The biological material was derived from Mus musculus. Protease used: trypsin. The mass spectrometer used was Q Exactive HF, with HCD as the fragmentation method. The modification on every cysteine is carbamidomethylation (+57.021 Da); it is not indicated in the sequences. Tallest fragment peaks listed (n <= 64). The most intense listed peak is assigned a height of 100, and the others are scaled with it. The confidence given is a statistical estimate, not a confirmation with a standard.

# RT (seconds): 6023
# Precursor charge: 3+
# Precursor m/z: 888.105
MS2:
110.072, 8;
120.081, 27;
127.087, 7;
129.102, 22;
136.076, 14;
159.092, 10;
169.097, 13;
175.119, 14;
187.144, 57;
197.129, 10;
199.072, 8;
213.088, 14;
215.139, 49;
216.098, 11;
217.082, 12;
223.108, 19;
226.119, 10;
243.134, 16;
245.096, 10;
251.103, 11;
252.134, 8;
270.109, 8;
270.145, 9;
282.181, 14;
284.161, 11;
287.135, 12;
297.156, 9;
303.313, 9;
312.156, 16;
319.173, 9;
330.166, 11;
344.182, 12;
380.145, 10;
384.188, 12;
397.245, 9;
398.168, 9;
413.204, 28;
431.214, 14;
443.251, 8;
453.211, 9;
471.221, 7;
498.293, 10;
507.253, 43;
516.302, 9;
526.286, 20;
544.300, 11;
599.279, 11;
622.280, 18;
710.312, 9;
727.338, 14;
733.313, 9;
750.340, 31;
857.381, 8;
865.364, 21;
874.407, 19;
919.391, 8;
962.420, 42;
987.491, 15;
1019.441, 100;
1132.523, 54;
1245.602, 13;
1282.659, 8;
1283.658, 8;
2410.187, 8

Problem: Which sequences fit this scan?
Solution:
1. TLESLPATNSQQFILGPDQDSTGSR (high)

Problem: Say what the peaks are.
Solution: immonium F at 120.081, PA internal at 169.097, y1 at 175.119, a2 at 187.144, b2-H2O at 197.129, ES-H2O internal at 199.072, PD internal at 213.088, b2 at 215.139, TN internal at 216.098, ES internal at 217.082, LE internal at 243.134, PAT-H2O internal at 252.134, GPD internal at 270.109, PAT internal at 270.145, LPA internal at 282.181, ATN internal at 287.135, LES-H2O internal at 312.156, y3 at 319.173, LES internal at 330.166, b3 at 344.182, PATN internal at 384.188, GPDQ internal at 398.168, b4-H2O at 413.204, b4 at 431.214, LESL internal at 443.251, PATNS internal at 471.221, y5 at 507.253, a5 at 516.302, b5-H2O at 526.286, b5 at 544.300, PATNSQ internal at 599.279, y6 at 622.280, y7-NH3 at 733.313, y7 at 750.340, y8 at 865.364, y9 at 962.420, y10 at 1019.441, y11 at 1132.523, y12 at 1245.602

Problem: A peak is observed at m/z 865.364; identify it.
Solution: The peak at m/z 865.364 is assigned to y8, which represents the last 8 residues (DQDSTGSR), charge 1+.

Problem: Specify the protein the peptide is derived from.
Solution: Protein SLC31A2 (Slc31a2, Q9CPU9), residues 54 to 78.